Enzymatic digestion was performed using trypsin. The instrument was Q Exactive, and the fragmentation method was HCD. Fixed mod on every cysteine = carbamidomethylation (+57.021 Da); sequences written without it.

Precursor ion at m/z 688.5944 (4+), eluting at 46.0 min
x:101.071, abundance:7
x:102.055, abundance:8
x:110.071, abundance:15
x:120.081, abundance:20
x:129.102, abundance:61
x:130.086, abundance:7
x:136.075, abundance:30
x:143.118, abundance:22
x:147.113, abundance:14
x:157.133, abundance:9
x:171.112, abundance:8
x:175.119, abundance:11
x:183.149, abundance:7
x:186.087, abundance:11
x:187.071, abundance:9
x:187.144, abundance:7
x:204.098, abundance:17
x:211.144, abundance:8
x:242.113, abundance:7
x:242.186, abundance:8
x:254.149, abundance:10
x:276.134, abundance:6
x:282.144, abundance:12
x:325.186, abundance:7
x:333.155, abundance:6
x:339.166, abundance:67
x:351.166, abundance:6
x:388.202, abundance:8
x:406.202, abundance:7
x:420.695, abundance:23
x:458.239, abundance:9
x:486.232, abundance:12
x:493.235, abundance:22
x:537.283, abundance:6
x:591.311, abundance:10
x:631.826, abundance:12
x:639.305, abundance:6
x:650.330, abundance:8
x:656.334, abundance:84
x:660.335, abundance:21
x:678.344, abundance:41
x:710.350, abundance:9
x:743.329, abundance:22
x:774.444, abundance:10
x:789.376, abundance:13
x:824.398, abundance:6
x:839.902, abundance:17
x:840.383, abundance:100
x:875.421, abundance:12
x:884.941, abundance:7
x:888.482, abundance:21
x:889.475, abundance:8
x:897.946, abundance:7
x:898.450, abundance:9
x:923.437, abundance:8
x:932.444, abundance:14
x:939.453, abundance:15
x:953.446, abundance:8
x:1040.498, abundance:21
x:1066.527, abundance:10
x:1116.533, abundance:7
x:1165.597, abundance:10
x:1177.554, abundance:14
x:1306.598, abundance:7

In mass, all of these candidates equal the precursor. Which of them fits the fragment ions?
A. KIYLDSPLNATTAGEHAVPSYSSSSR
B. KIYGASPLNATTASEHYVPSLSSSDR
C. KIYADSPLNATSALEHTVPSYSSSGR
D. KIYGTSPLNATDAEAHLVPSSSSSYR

Selected: C, KIYADSPLNATSALEHTVPSYSSSGR. How many b and y ions match? 6 for A, 3 for B, 21 for C and 4 for D.

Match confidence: 99%
Interpreted peaks: 102.055 (imm. E), 110.071 (imm. H), 136.075 (imm. Y), 175.119 (y1+), 183.149 (int(PL-CO)), 186.087 (int(NA)), 187.071 (int(AD)), 211.144 (int(PL)), 242.186 (b2+), 325.186 (int(PLN)), 388.202 (b7++), 406.202 (y4+), 420.695 (y8++), 493.235 (y5+), 537.283 (b10++), 591.311 (b5+), 660.335 (b6-H2O+), 678.344 (b6+), 710.350 (y13++), 743.329 (y7+), 789.376 (y15++), 839.902 (y16++), 840.383 (y8+), 875.421 (y17++), 888.482 (b8+), 897.946 (b17-H2O++), 898.450 (b17-NH3++), 923.437 (y18-H2O++), 932.444 (y18++), 939.453 (y9+), 1040.498 (y10+), 1177.554 (y11+), 1306.598 (y12+)